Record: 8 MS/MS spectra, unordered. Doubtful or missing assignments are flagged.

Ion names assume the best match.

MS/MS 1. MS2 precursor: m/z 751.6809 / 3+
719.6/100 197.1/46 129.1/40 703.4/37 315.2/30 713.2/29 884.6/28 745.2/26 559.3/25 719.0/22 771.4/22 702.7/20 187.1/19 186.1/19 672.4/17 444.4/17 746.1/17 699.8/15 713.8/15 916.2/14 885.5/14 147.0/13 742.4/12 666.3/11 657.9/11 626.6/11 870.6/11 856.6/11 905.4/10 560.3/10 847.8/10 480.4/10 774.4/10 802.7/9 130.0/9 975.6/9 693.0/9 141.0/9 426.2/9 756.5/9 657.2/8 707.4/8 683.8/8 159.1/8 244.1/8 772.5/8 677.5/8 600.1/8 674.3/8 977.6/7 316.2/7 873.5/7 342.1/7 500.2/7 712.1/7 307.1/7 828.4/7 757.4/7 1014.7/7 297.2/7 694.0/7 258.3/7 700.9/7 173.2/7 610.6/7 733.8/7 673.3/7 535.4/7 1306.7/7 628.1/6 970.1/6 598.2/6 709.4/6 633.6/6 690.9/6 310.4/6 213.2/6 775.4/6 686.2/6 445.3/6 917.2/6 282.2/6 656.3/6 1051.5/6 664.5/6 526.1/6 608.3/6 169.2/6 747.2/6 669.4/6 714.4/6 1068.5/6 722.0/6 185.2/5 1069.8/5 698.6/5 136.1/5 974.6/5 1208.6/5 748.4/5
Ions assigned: {"y1-H2O": 129.1, "y1": 147.0, "b2-NH3": 169.2, "b2": 186.1, "b3-H2O": 282.2, "y3-H2O": 297.2, "y3": 315.2, "y4-H2O": 426.2, "y4": 444.4, "y4+i": 445.3, "b5": 500.2, "y10^2": 535.4, "y5": 559.3, "y5+i": 560.3, "y12^2": 664.5, "y6": 672.4, "y6+i": 673.3, "b14-H3PO4^2": 693.0, "b20^3": 703.4, "y13^2": 722.0, "y14-H3PO4^2": 756.5, "y7": 771.4, "y7+i": 772.5, "b16^2": 847.8, "b17-H3PO4^2": 856.6, "y8": 884.6, "y8+i": 885.5, "b17^2": 905.4, "y18^2": 977.6, "y10": 1069.8}
Possible identities: {"KGNAEGSS(+79.97)DEEGKLVIDEPAK": "70%", "KGNAEGS(+79.97)SDEEGKLVIDEPAK": "25%"}
Same sequence; the site is what is uncertain.
Species: Homo sapiens

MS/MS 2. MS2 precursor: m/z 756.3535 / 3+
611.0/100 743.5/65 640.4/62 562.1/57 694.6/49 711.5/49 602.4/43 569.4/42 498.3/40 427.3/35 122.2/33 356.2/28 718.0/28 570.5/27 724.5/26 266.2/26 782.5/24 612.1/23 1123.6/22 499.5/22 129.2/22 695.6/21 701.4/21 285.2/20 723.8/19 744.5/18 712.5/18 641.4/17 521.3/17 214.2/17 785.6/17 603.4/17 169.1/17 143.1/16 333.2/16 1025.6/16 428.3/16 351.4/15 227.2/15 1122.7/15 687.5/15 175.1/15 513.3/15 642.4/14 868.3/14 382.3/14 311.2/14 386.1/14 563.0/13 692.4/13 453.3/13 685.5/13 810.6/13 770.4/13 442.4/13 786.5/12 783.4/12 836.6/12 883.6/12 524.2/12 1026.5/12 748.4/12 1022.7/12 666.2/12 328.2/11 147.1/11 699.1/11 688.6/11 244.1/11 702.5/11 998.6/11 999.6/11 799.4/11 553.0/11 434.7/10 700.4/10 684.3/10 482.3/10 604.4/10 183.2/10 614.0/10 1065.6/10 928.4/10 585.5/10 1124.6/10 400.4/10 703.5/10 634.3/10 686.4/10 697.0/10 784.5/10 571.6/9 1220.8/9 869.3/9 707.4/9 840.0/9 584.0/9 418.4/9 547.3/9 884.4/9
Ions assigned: {"b2": 143.1, "y1": 175.1, "b3": 214.2, "b4": 285.2, "y3": 333.2, "b5": 356.2, "b6": 427.3, "b7": 498.3, "y12-H3PO4^2 or y11^2": 562.1, "b8": 569.4, "y6": 602.4, "y6+i": 603.4, "y12^2": 611.0, "b9": 640.4, "b9+i": 641.4, "y15-H3PO4^2 or y14^2": 694.6, "b10": 711.5, "b10+i": 712.5, "parent-H3PO4^3": 723.8, "y15^2": 743.5, "b11": 782.5, "b11+i": 783.4, "y9-H3PO4": 799.4, "y10-H3PO4": 928.4, "y11-H3PO4": 1025.6, "y10": 1026.5, "y12-H3PO4": 1122.7, "y11": 1123.6, "y11+i": 1124.6}
Possible identities: {"AAAAAAAAAAAPPAPPEGAS(+79.97)PGDSAR": "99%"}
Chemical formula: C92H148N29O36P
Calculated mass: 2266.0379 Da
Species: Homo sapiens
Stretches of unproven order: P12-A14, E17-S20, P21-D23, S24-A25

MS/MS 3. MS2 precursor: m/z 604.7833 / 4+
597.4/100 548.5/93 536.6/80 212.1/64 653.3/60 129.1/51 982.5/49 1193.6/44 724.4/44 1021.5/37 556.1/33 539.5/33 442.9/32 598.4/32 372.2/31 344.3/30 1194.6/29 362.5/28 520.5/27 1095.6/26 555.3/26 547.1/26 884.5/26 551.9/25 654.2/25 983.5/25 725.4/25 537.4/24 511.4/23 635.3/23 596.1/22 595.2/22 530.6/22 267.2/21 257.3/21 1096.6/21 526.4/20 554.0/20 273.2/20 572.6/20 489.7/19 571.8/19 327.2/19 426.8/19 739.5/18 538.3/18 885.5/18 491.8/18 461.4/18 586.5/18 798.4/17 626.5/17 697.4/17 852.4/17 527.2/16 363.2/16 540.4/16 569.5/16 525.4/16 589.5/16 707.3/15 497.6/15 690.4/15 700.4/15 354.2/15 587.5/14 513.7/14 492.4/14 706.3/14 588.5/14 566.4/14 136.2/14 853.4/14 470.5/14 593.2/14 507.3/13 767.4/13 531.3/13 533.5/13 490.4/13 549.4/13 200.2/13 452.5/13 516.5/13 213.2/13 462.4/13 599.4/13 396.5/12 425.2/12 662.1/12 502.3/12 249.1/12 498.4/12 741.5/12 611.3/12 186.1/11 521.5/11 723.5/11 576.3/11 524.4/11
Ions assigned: {"y1-H2O": 129.1, "b2-H2O": 249.1, "b2": 267.2, "b6^2": 327.2, "y3": 372.2, "b4": 425.2, "b8^2": 426.8, "y9-H3PO4^2": 442.9, "b9^2": 470.5, "y4": 539.5, "y4+i": 540.4, "y11-H3PO4^2": 548.5, "y11^2": 597.4, "b6-H2O": 635.3, "b6": 653.3, "b6+i": 654.2, "y14-H3PO4^2": 662.1, "y6": 697.4, "y7-H3PO4": 700.4, "b7": 724.4, "b7+i": 725.4, "y15^2": 739.5, "y7": 798.4, "b8": 852.4, "y9-H3PO4": 884.5, "y8": 885.5, "y9": 982.5, "y9+i": 983.5, "y11-H3PO4": 1095.6, "y11": 1193.6, "y11+i": 1194.6}
Possible identities: {"EHASIDAQSGAGVPNPSTSAS(+79.97)PKK": "75%", "EHASIDAQSGAGVPNPSTS(+79.97)ASPKK": "20%"}
Same sequence; the site is what is uncertain.
Species: Homo sapiens

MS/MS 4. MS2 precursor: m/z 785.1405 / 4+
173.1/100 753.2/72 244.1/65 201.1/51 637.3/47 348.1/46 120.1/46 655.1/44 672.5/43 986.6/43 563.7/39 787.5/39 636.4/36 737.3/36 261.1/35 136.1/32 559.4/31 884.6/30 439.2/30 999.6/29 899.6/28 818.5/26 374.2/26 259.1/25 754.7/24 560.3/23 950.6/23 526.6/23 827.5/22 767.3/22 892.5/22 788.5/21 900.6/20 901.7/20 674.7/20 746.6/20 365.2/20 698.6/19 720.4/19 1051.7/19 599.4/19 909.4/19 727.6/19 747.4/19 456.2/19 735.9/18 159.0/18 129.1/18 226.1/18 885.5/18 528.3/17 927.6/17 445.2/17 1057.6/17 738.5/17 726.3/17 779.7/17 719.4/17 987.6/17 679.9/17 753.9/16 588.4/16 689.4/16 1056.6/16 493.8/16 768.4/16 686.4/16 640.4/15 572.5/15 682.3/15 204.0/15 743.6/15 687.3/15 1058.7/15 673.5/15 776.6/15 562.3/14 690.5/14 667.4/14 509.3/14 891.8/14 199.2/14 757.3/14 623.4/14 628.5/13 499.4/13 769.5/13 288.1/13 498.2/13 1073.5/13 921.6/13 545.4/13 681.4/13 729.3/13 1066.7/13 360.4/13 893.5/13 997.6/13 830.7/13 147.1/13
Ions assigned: none
Possible identities: none found

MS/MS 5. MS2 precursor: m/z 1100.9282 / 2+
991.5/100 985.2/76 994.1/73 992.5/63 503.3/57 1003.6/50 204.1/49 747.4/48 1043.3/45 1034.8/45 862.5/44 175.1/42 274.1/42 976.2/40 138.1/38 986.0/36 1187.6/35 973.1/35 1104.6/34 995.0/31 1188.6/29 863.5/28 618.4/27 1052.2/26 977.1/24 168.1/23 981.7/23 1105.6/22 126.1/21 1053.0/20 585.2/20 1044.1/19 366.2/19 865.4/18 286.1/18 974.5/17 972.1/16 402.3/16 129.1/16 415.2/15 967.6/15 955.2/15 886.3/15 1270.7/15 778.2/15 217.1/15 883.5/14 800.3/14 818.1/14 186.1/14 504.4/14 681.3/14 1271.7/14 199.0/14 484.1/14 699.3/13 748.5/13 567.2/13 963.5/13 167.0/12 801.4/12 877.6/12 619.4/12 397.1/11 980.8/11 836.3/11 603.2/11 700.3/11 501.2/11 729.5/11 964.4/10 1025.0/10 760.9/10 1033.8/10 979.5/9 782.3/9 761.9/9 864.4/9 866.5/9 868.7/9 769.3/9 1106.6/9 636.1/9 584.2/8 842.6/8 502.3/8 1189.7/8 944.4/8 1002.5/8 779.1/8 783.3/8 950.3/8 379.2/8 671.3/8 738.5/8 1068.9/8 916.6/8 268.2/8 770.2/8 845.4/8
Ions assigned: {"y1": 175.1, "b2-H2O": 199.0, "b2": 217.1, "y2": 274.1, "b3-H3PO4": 286.1, "y3": 402.3, "b4-H3PO4": 415.2, "y4": 503.3, "y4+i": 504.4, "b6-H3PO4": 603.2, "y5": 618.4, "y5+i": 619.4, "y6": 747.4, "y6+i": 748.5, "y7-NH3": 845.4, "y7": 862.5, "y7+i": 863.5, "y8": 991.5, "y8+i": 992.5, "parent-H3PO4^2": 1052.2, "y9": 1104.6, "y9+i": 1105.6, "y10-H3PO4": 1187.6, "y10-H3PO4+i": 1188.6}
Possible identities: {"ESS(+79.97)ESTNTT(+79.97)IEDEDTKVR": "20%", "ESS(+79.97)EST(+79.97)NTTIEDEDTKVR": "15%", "ESSES(+79.97)TNTT(+79.97)IEDEDTKVR": "15%", "ESSES(+79.97)T(+79.97)NTTIEDEDTKVR": "15%"}
Same sequence; the site is what is uncertain.

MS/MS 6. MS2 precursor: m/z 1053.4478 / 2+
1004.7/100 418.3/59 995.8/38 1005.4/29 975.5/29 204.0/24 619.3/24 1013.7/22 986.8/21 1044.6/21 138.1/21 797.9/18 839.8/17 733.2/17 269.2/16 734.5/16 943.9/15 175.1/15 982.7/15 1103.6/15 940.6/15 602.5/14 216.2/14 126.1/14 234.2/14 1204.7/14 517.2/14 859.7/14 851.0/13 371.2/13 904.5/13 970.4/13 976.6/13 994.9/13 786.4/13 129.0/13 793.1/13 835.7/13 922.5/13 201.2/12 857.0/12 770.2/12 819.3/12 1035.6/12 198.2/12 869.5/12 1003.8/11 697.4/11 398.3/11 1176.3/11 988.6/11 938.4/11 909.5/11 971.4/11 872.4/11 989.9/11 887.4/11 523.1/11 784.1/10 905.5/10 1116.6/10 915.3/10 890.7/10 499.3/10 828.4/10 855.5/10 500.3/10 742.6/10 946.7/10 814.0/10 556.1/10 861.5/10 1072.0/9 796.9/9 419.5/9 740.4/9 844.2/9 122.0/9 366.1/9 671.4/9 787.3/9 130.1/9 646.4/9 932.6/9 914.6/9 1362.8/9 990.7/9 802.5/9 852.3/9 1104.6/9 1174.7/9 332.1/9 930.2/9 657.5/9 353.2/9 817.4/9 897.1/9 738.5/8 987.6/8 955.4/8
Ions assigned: {"b2": 129.0, "b3-H2O": 198.2, "b3": 216.2, "y2": 234.2, "b4-H2O": 269.2, "b5-H2O": 398.3, "y4": 418.3, "y4+i": 419.5, "b6-H2O": 499.3, "b6": 517.2, "y6": 619.3, "b7": 646.4, "b8": 733.2, "y7": 734.5, "b9-H2O": 786.4, "y8-H2O": 817.4, "b10-H2O": 887.4, "y9-H3PO4": 904.5, "y10-H3PO4": 975.5, "y10-H3PO4+i": 976.6, "parent-H3PO4^2": 1004.7, "parent-H2O^2": 1044.6, "y11-H3PO4": 1103.6, "y12-H3PO4": 1204.7, "y14-H3PO4": 1362.8}
Possible identities: {"AGSAETESATKAS(+79.97)TDNSPSSK": "40%", "AGSAETESATKAST(+79.97)DNSPSSK": "35%", "AGSAETESATKASTDNS(+79.97)PSSK": "15%", "AGSAETESAT(+79.97)KASTDNSPSSK": "5%"}
Same sequence; the site is what is uncertain.
Species: Homo sapiens

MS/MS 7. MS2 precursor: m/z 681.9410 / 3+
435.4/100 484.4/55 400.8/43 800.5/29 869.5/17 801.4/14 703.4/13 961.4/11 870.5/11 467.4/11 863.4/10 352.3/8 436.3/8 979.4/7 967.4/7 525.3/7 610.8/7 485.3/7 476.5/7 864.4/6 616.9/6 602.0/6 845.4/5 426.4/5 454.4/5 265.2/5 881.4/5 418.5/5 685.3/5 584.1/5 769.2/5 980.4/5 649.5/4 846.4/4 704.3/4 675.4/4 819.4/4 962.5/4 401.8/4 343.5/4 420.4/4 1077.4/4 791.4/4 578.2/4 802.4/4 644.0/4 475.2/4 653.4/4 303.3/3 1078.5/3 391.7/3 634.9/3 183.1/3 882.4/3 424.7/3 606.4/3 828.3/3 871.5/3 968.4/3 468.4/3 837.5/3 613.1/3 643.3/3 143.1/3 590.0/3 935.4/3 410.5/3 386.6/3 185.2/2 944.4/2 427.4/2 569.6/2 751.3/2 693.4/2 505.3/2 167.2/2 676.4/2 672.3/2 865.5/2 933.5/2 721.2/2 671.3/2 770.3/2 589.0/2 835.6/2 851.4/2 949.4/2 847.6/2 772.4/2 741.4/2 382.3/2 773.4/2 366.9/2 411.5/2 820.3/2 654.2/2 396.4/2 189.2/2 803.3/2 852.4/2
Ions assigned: {"y2": 303.3, "y6^2": 352.3, "y8-H3PO4^2": 435.4, "y8^2": 484.4, "y4": 505.3, "y5": 606.4, "y6": 703.4, "y6+i": 704.3, "y7-H3PO4": 772.4, "y8-H3PO4": 869.5, "y8": 967.4, "y8+i": 968.4, "b9": 1077.4, "b9+i": 1078.5}
Possible identities: {"T(+79.97)S(+79.97)SKESSPIPS(+79.97)PTSDRK": "30%", "T(+79.97)SS(+79.97)KESSPIPS(+79.97)PTSDRK": "25%", "TSSKES(+79.97)S(+79.97)PIPS(+79.97)PTSDRK": "20%", "TS(+79.97)S(+79.97)KESSPIPS(+79.97)PTSDRK": "15%"}
Same sequence; the site is what is uncertain.
Species: Homo sapiens

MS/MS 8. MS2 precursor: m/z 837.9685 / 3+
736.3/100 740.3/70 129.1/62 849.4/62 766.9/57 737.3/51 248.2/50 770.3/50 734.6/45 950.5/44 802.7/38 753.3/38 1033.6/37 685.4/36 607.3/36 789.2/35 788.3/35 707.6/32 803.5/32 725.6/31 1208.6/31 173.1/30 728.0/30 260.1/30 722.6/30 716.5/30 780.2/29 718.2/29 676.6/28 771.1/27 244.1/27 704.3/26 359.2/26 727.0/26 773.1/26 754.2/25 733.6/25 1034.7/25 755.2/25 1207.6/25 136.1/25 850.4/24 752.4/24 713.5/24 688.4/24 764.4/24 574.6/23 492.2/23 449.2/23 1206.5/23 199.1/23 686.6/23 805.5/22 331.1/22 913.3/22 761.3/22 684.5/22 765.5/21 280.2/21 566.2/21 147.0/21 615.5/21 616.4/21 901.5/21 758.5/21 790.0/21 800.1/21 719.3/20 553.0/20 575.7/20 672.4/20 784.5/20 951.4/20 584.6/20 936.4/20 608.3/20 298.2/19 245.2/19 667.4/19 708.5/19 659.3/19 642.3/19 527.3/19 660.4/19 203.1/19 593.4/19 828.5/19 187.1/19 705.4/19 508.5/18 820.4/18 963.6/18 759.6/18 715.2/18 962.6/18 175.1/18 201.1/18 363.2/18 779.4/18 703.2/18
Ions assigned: {"y1-H2O": 129.1, "y1": 147.0, "a2": 175.1, "b2": 203.1, "b5^2": 244.1, "y2": 248.2, "b3": 260.1, "a4": 331.1, "b4": 359.2, "y3": 363.2, "y4": 492.2, "y9^2": 566.2, "y5": 607.3, "b12-H3PO4^2": 642.3, "b7-H2O": 685.4, "y6": 736.3, "y6+i": 737.3, "parent-H3PO4^3": 805.5, "y7": 849.4, "y7+i": 850.4, "y8": 950.5, "y8+i": 951.4, "y9-H3PO4": 1033.6, "y9-H3PO4+i": 1034.7}
Possible identities: {"SDGVKESS(+79.97)ES(+79.97)TNT(+79.97)TIEDEDTK": "30%", "SDGVKESS(+79.97)EST(+79.97)NT(+79.97)TIEDEDTK": "15%", "SDGVKESS(+79.97)ES(+79.97)T(+79.97)NTTIEDEDTK": "10%", "SDGVKESSES(+79.97)T(+79.97)NT(+79.97)TIEDEDTK": "10%"}
Same sequence; the site is what is uncertain.

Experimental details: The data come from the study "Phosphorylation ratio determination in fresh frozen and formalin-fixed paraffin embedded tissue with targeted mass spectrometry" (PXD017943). The analysed material came from Homo sapiens. Tandem mass spectra were obtained on Orbitrap Fusion Lumos. The fragment scans are low resolution (about ±0.5 m/z).